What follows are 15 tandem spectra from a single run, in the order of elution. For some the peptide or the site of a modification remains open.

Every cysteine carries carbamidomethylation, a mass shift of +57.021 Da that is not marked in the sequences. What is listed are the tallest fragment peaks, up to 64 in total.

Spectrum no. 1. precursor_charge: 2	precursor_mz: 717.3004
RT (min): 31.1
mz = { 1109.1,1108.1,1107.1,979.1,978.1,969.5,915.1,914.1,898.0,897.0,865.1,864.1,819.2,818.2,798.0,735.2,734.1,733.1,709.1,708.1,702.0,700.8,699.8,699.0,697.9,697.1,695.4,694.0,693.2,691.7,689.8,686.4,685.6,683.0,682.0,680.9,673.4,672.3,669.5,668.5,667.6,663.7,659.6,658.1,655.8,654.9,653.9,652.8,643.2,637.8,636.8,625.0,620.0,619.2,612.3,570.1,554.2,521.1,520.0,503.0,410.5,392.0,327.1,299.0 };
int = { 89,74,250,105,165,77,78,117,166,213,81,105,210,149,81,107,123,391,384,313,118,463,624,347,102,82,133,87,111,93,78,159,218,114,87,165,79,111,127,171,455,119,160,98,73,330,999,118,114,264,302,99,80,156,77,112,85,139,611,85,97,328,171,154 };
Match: YYENMNVQCGR 0.99
Backbone bonds with an ion: 7 of 10 | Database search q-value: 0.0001
Labelled peaks:
392.0  y3 +CGR
520.0  y4 +Q
619.2  y5 +V
733.1  y6 +N
864.1  y7 +M
978.1  y8 +N
1107.1  y9 +E
554.2  y9^2
327.1  b2 +YY
570.1  b4 +EN
914.1  b7 +MNV
503.0  y4-NH3
683.0  b5-H2O
798.0  b6-NH3
299.0  a2
708.1  precursor-H2O^2
709.1  precursor-NH3^2
521.1  y4 13C
620.0  y5 13C
734.1  y6 13C
915.1  b7 13C
979.1  y8 13C
1108.1  y9 13C

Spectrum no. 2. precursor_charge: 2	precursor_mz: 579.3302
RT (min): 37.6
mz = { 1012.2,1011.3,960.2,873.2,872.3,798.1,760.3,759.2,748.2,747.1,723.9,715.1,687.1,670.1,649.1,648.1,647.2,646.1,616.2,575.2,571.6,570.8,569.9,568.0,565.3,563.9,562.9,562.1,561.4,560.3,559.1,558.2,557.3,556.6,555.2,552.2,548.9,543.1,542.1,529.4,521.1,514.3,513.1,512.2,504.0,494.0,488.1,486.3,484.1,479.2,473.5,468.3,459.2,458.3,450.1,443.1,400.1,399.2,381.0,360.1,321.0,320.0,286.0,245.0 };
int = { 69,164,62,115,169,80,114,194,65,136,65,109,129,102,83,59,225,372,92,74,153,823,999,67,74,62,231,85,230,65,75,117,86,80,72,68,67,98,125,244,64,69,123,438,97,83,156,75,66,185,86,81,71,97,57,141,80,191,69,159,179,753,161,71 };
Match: DAVLLASQNVK 0.99
Backbone bonds with an ion: 8 of 10 | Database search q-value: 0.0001
Labelled peaks:
360.1  y3 +NVK
488.1  y4 +Q
575.2  y5 +S
646.1  y6 +A
759.2  y7 +L
872.3  y8 +L
486.3  y9^2 +V
286.0  b3 +DAV
399.2  b4 +L
512.2  b5 +L
670.1  b7 +AS
798.1  b8 +Q
1011.3  b10 +NV
558.2  y5-NH3
381.0  b4-H2O
565.3  b6-H2O
484.1  a5
555.2  a6
569.9  precursor-H2O^2
513.1  b5 13C
760.3  y7 13C
873.2  y8 13C
1012.2  b10 13C

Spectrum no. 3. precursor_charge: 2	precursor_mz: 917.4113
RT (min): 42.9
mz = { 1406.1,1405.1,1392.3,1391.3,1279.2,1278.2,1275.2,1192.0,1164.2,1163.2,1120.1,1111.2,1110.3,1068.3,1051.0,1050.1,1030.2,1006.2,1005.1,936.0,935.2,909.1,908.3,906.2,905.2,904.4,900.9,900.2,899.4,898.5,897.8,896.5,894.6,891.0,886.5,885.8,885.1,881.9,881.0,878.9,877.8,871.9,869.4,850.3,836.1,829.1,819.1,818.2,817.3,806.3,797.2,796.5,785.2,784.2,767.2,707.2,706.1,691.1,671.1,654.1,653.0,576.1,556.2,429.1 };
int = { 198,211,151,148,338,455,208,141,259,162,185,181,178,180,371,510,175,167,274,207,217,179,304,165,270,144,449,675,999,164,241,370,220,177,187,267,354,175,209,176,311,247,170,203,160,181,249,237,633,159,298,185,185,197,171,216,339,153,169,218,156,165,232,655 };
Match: SLNQLDLDEDDM[Oxidation]PQGK 0.99
Backbone bonds with an ion: 9 of 15 | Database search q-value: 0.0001
Labelled peaks:
429.1  y4
576.1  y5 +M[Oxidation]
691.1  y6 +D
806.3  y7 +D
935.2  y8 +E
817.3  y14^2
556.2  b5
671.1  b6 +D
784.2  b7 +L
899.4  b8 +D
908.3  precursor-H2O^2
900.2  b8 13C

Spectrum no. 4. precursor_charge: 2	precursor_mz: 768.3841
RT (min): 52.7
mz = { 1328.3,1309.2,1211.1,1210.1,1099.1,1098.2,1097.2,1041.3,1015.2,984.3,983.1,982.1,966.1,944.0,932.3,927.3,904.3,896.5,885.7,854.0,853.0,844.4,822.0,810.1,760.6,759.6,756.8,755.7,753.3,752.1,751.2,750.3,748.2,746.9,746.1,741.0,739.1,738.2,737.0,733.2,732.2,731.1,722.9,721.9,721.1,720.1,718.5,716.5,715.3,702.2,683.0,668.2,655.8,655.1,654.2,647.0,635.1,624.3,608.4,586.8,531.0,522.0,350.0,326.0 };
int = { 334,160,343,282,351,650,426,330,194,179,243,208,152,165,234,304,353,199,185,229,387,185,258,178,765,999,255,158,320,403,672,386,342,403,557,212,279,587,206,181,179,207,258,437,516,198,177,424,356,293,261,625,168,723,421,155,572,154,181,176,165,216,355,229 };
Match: LLVLDESDEM[Oxidation]LSR 0.99
Backbone bonds with an ion: 3 of 12 | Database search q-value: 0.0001
Labelled peaks:
1097.2  y9
326.0  b3 +LLV
885.7  b8
759.6  precursor-H2O^2

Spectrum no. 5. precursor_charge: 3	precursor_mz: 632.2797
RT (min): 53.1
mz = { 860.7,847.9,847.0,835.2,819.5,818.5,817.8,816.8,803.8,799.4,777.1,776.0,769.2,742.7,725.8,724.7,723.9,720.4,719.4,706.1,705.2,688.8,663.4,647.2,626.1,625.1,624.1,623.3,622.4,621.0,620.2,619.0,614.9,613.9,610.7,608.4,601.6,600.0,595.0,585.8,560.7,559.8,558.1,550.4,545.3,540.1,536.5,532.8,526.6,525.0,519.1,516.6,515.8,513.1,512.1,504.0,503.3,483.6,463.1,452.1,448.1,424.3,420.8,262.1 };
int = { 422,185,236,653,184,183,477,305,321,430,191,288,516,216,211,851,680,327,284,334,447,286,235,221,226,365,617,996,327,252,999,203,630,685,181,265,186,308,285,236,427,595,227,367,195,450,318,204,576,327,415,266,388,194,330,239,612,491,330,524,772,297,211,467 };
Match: MGLNDETESAAEQAWSR 0.90
Backbone bonds with an ion: 8 of 16 | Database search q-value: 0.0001
Labelled peaks:
262.1  y2 +SR
448.1  y3 +W
519.1  y4 +A
647.2  y5 +Q
776.0  y6 +E
424.3  y7^2 +A
503.3  y9^2 +SA
525.0  b10^2
688.8  b13^2 +AEQ
724.7  b14^2 +A
817.8  b15^2 +W
860.7  b16^2 +S

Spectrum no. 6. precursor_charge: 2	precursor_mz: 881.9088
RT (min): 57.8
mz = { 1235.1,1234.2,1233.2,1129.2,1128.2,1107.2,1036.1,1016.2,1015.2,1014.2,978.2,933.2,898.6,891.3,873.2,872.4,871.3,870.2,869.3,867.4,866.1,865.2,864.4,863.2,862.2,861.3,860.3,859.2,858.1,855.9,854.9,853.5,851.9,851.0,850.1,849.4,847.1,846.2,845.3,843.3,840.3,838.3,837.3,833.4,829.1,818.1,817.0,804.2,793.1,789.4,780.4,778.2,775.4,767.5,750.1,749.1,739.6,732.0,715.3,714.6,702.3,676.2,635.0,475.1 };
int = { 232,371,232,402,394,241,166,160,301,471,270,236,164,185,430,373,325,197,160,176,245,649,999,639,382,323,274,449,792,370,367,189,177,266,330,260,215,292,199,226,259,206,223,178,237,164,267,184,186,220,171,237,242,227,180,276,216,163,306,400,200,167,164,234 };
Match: WADYVNPGCVDIEPK 0.90
Backbone bonds with an ion: 4 of 14 | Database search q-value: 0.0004
Labelled peaks:
860.3  y7
1014.2  y9 +PG
1128.2  y10 +N
635.0  b5
749.1  b6 +N
846.2  b7 +P
732.0  b6-NH3
829.1  b7-NH3
873.2  precursor-H2O^2
1015.2  y9 13C

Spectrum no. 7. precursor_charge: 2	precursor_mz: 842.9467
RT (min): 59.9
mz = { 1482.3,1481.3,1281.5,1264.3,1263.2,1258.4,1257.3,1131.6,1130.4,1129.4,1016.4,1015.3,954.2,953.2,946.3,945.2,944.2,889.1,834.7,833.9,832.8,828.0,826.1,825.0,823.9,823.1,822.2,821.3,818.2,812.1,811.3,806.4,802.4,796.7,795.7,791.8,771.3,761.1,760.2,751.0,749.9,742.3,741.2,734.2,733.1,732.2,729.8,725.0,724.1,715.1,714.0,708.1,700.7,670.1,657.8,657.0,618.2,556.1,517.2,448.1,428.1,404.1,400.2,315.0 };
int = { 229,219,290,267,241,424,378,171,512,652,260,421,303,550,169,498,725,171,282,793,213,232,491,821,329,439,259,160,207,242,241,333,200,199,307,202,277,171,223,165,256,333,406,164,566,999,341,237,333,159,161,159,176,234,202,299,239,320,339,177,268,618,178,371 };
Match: ADQIQNAVINTIAEGK 0.99
Backbone bonds with an ion: 10 of 15 | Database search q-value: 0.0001
Labelled peaks:
404.1  y4
517.2  y5 +I
618.2  y6 +T
732.2  y7 +N
944.2  y9 +VI
1015.3  y10 +A
1129.4  y11 +N
1257.3  y12 +Q
749.9  y14^2 +QI
315.0  b3 +ADQ
428.1  b4 +I
556.1  b5 +Q
670.1  b6 +N
741.2  b7 +A
953.2  b9 +VI
1281.5  b12 +NTI
724.1  b7-NH3
822.2  b8-H2O
833.9  precursor-H2O^2
733.1  y7 13C
945.2  y9 13C
954.2  b9 13C
1016.4  y10 13C
1130.4  y11 13C

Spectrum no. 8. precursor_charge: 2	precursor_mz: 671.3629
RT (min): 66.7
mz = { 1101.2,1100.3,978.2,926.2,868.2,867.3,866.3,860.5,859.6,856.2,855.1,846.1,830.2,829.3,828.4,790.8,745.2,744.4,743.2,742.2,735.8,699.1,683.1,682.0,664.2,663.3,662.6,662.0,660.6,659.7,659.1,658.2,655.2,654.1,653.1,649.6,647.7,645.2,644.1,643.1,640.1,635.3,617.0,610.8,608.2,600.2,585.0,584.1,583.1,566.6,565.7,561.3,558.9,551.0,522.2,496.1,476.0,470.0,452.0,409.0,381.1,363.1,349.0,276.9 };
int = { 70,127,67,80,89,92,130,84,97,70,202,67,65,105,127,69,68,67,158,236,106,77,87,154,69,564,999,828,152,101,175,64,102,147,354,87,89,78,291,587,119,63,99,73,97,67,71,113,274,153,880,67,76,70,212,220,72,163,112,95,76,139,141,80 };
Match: QLSSALVFFSSR 0.99
Backbone bonds with an ion: 6 of 11 | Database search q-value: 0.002
Labelled peaks:
349.0  y3 +SSR
496.1  y4 +F
643.1  y5 +F
742.2  y6 +V
855.1  y7 +L
1100.3  y10 +SSA
600.2  b6
699.1  b7 +V
470.0  b5-NH3
583.1  b6-NH3
662.6  precursor-H2O^2
663.3  precursor-NH3^2
584.1  b6-NH3 13C
644.1  y5 13C
856.2  y7 13C
1101.2  y10 13C

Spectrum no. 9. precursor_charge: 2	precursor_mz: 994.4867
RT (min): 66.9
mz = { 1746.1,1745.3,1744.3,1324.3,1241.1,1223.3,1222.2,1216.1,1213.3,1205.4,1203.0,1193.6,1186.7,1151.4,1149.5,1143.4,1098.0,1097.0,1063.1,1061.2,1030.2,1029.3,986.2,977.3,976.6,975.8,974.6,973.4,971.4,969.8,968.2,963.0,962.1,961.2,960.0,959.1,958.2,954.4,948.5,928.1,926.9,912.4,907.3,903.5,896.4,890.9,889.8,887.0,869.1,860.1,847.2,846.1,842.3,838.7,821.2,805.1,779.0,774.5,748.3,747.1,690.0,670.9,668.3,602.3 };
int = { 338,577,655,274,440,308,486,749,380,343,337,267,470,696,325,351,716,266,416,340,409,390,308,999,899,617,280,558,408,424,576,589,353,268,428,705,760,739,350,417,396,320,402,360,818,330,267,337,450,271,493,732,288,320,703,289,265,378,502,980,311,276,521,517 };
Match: TENQDAIDAAIVGM[Oxidation]LADPK 0.90
Backbone bonds with an ion: 8 of 18 | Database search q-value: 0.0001
Labelled peaks:
690.0  y6
747.1  y7 +G
846.1  y8 +V
1030.2  y10 +AI
1216.1  y12 +DA
887.0  b8
958.2  b9 +A
1029.3  b10 +A
1744.3  b17
869.1  b8-H2O
748.3  y7 13C
847.2  y8 13C
1745.3  b17 13C

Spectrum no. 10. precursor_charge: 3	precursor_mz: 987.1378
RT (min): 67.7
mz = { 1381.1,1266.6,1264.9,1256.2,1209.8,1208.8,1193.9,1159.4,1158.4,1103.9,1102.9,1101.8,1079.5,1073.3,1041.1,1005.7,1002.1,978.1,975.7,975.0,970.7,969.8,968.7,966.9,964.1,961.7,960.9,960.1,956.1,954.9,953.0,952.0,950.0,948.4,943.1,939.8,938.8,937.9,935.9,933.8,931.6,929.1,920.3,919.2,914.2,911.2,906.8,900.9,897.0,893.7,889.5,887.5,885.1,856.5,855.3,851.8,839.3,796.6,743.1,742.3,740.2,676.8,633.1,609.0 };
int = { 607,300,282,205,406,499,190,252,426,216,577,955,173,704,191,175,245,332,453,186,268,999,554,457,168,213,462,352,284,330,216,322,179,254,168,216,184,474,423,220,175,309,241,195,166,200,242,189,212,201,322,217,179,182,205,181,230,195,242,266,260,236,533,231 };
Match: QATLETLGYLCEEVSPDVVDQDHVNK 0.90
Backbone bonds with an ion: 6 of 25 | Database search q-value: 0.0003
Labelled peaks:
740.2  y6
676.8  y12^2
935.9  y16^2
1073.3  y18^2 +YL
1158.4  y20^2 +LG
1381.1  y24^2
855.3  y7 or y15^2
887.5  b16-H2O^2 or y23^3
1101.8  y19^2 or b20-H2O^2

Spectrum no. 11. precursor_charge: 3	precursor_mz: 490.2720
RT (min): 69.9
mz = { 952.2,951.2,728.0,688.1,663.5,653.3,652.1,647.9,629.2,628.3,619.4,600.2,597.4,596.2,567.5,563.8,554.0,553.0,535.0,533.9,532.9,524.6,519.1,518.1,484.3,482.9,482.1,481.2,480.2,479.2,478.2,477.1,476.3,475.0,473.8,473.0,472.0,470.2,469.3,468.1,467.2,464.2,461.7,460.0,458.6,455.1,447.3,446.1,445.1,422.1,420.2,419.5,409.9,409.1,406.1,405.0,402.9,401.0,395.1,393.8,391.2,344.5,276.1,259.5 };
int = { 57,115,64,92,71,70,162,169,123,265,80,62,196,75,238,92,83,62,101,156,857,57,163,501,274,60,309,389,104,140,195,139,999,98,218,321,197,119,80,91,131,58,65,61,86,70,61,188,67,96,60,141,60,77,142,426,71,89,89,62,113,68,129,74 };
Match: NVEPLVEGLLETR 0.99
Backbone bonds with an ion: 10 of 12 | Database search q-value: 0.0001
Labelled peaks:
276.1  y2 +TR
405.0  y3 +E
518.1  y4 +L
259.5  y4^2
688.1  y6 +GL
344.5  y6^2
409.1  y7^2 +E
458.6  y8^2 +V
563.8  y10^2 +PL
628.3  y11^2 +E
553.0  b5
652.1  b6 +V
391.2  b7^2 +E
419.5  b8^2 +G
951.2  b9 +L
476.3  b9^2
532.9  b10^2 +L
597.4  b11^2 +E
647.9  b12^2 +T
422.1  b4-H2O
467.2  b9-H2O^2
484.3  precursor-H2O^3
406.1  y3 13C
519.1  y4 13C
653.3  b6 13C
952.2  b9 13C

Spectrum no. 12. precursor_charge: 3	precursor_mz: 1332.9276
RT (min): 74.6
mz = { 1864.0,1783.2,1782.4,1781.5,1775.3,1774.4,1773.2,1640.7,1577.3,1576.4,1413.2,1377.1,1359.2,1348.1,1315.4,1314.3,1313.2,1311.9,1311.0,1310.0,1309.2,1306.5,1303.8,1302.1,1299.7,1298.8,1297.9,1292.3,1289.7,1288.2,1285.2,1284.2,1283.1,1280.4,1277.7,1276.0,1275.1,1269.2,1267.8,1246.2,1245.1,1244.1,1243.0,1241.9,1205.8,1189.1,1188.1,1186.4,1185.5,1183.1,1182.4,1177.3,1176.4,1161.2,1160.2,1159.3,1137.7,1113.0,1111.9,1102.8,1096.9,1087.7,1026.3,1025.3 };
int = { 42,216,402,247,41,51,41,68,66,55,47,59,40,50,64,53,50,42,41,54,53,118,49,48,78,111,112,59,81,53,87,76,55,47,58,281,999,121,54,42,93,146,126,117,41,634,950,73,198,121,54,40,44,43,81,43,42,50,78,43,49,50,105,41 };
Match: SSPYPGQESLQQVIIFGDMGKDEMDGSNEYNNYQR 0.90
Backbone bonds with an ion: 9 of 34 | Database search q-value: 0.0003
Labelled peaks:
1026.3  y17^2
1185.5  y20^2 +FGD
1241.9  y21^2 +I
1348.1  y23^2 +VI
1576.4  y27^2
1188.1  y31^3
1243.0  y32^3 +Y
1275.1  y33^3 +P
1377.1  b25^2
1289.7  y22-H2O^2

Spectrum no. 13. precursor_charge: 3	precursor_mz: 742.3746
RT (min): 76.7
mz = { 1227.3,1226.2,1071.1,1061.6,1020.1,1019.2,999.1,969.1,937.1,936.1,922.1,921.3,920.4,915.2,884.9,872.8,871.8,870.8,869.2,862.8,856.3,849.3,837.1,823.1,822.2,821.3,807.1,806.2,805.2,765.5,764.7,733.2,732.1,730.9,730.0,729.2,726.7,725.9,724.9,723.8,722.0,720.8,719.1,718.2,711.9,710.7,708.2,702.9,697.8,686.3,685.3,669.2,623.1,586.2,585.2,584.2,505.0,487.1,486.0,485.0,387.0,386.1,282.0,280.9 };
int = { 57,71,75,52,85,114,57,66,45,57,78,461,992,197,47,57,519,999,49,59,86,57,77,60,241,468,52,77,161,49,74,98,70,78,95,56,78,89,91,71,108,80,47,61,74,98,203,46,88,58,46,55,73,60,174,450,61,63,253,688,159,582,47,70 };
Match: LTASFDGIDVSSYDGLVVPGGR 0.90
Backbone bonds with an ion: 7 of 21 | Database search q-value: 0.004
Labelled peaks:
386.1  y4
485.0  y5 +V
584.2  y6 +V
869.2  y9 +DGL
710.7  y14^2
805.2  b8
1019.2  b10 +DV
764.7  b15^2
821.3  b16^2 +L
870.8  b17^2 +V
920.4  b18^2 or b9
387.0  y4 13C
486.0  y5 13C
585.2  y6 13C
806.2  b8 13C
1020.1  b10 13C

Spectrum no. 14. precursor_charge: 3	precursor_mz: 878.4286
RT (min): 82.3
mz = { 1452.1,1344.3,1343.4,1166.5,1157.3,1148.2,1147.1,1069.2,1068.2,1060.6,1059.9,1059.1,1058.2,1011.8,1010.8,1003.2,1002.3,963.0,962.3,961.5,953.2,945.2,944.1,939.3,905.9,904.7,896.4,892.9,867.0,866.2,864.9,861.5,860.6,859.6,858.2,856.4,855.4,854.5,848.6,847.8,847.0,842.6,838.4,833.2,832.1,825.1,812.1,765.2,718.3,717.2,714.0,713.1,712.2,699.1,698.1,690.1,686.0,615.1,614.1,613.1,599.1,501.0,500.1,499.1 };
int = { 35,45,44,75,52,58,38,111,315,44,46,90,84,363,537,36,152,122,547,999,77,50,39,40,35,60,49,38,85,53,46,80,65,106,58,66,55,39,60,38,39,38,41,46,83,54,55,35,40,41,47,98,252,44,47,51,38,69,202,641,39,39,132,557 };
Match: LGSALM[Oxidation]QDPSMSSMLENLVNPVQR 0.75; else LGSALMQDPSM[Oxidation]SSMLENLVNPVQR 0.05; else LGSALMQDPSMSSM[Oxidation]LENLVNPVQR 0.05
Too few site-determining ions to place the modification firmly.
Labelled peaks for the first candidate:
499.1  y4
613.1  y5 +N
712.2  y6 +V
939.3  y8 +NL
717.2  b7
832.1  b8 +D
904.7  b17^2
961.5  b18^2 +L
1010.8  b19^2 +V
1068.2  b20^2 +N
1059.1  b20-H2O^2
1002.3  b19-H2O^2 or b19-NH3^2
500.1  y4 13C
614.1  y5 13C
713.1  y6 13C
833.2  b8 13C

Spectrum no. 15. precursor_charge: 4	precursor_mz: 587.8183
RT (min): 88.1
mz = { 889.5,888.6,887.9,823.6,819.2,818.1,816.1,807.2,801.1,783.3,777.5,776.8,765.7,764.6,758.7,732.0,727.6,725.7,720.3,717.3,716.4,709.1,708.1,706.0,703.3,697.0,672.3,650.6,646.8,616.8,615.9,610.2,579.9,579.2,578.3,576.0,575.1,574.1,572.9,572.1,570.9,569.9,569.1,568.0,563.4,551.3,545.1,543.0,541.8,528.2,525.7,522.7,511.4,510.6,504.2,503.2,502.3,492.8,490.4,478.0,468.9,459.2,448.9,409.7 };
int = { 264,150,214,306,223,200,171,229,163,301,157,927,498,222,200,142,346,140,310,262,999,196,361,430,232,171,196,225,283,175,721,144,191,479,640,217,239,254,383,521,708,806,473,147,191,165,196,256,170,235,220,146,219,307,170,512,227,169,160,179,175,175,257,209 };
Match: LIAELNEILAHDVVDEAGLWK 0.90
Backbone bonds with an ion: 6 of 20 | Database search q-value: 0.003
Labelled peaks:
503.2  y4
703.3  y6 +EA
818.1  y7 +D
708.1  y19^3
716.4  b13^2
765.7  b14^2 +V
823.6  b15^2 +D
887.9  b16^2 +E
783.3  b7 or y14^2
504.2  y4 13C

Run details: Untargeted LC-MS runs of samples labelled Opuntia (prickly pear cactus), in two groups coded E and EndoR that were acquired on different occasions. Cleaved with trypsin. Fragmentation type: CID. Fragments were measured at unit resolution, so match them within 0.5 m/z.